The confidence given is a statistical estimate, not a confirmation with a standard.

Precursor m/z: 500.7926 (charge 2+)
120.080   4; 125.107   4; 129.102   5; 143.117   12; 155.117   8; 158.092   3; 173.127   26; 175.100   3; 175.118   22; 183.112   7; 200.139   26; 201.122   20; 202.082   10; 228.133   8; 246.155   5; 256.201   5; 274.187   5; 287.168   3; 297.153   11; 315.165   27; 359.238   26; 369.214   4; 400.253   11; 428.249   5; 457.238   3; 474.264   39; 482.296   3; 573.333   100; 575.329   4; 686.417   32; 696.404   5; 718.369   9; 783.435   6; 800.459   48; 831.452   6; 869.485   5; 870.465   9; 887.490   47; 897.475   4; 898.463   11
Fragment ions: y(1) = 175.118; y(2) = 246.155; y(3) = 359.238; y(4) = 474.264; y(5) = 573.333; y(5)(2+) = 287.168; y(6) = 686.417; y(7) = 800.459; y(8) = 887.490; b(2) = 201.122; b(3) = 315.165; b(4) = 428.249; y(1)-NH3 = 158.092; y(4)-NH3 = 457.238; y(7)-NH3 = 783.435; y(8)-H2O = 869.485; y(8)-NH3 = 870.465; b(2)-H2O = 183.112; b(3)-H2O = 297.153; a(2) = 173.127; a(4) = 400.253; int(NI-CO) = 200.139; int(SN) = 202.082; int(NI) = 228.133
Putative peptide: LSNIVDLAR [almost certain]
Precursor error: -0.6 ppm | Protein: Succinate--CoA ligase [ADP-forming] subunit beta, mitochondrial (suca-1, P53588) | Location: 415-423 | Organism: Caenorhabditis elegans | Measured neutral mass: 999.571 Da | Order taken from the database: none

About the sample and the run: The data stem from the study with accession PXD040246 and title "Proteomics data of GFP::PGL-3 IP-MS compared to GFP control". The sample analysed here came from Caenorhabditis elegans. Digestion: trypsin. Fragment spectra were generated by HCD and measured on Orbitrap Exploris 480.